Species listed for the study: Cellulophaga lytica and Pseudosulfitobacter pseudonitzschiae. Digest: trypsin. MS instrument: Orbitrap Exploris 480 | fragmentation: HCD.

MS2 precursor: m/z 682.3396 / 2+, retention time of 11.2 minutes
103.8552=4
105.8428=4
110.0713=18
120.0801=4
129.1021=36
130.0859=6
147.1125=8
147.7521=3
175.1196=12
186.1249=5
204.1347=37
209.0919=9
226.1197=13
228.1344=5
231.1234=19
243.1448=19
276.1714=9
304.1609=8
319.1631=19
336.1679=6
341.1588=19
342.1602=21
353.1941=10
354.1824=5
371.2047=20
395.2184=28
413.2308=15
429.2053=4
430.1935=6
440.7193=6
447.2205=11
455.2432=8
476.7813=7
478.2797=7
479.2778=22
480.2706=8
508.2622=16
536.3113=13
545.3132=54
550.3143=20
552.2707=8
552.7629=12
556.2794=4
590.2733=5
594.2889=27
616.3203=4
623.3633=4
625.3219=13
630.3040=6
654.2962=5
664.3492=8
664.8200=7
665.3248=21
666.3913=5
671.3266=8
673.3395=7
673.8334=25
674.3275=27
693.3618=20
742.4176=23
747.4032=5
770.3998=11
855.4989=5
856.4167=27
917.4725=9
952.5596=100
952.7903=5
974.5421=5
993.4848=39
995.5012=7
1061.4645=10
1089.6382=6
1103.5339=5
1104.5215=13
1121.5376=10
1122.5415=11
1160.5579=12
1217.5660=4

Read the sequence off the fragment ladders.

Neutral precursor mass: 1362.665 Da, from m/z 682.3396 at charge 2+.

y series, read from the C-terminus, beginning at water plus a proton (19.018):
y1 147.1125: +128.0947 = K
y2 204.1347: +57.0222 = G
y3 319.1631: +115.0284 = D
y4 447.2205: +128.0574 = Q
y5 594.2889: +147.0684 = F
y6 693.3618: +99.0729 = V
y7 856.4167: +163.0549 = Y
y8 993.4848: +137.0681 = H
y9 1121.5376: +128.0528 = Q
Gap from the last y ion to MH+: 242.13 = a gap that may be E + L/I, or K + N (this step gives no order)

Beginning at a proton (1.007), read the b ions from the N-terminus:
b2 243.1448: +242.1375 = a gap that may be E + L/I, or K + N (this step gives no order)
b3 371.2047: +128.0599 = Q
b4 508.2622: +137.0575 = H
b5 671.3266: +163.0644 = Y
b6 770.3998: +99.0732 = V
b7 917.4725: +147.0727 = F
b9 1160.5579: +243.0854 = a gap that may be D + Q, or E + N, or G + W (this step gives no order)
b10 1217.5660: +57.0081 = G
Step from the final b ion to the whole peptide (MH+ - H2O): 128.10 = K

Partial sequence: [242.1375]QHYVFQDGK.

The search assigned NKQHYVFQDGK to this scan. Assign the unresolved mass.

242.1375: NK, 242.138 by calculation
Whole peptide: calculated 1362.668 Da, measured 1362.665.

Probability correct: 0.90
Ion assignments:
993.4848 → y8
204.1347 → y2
129.1021 → y1-H2O
594.2889 → y5
856.4167 → y7
673.8334 → precursor-NH3++
371.2047 → b3
693.3618 → y6
319.1631 → y3
243.1448 → b2
110.0713 → imm. H
508.2622 → b4
625.3219 → y10++
1104.5215 → y9-NH3
226.1197 → b2-NH3
1160.5579 → b9
552.7629 → y9-NH3++
447.2205 → y4
1122.5415 → y9 isotope
770.3998 → b6
1121.5376 → y9
353.1941 → b3-H2O
917.4725 → b7
671.3266 → b5
552.2707 → y9-H2O++
480.2706 → a4
147.1125 → y1
673.3395 → precursor-H2O++
130.0859 → y1-NH3
336.1679 → b5++
430.1935 → y4-NH3
654.2962 → b5-NH3
1103.5339 → y9-H2O
354.1824 → b3-NH3
186.1249 → y2-H2O
120.0801 → imm. F
1217.5660 → b10
429.2053 → y4-H2O
616.3203 → y10-H2O++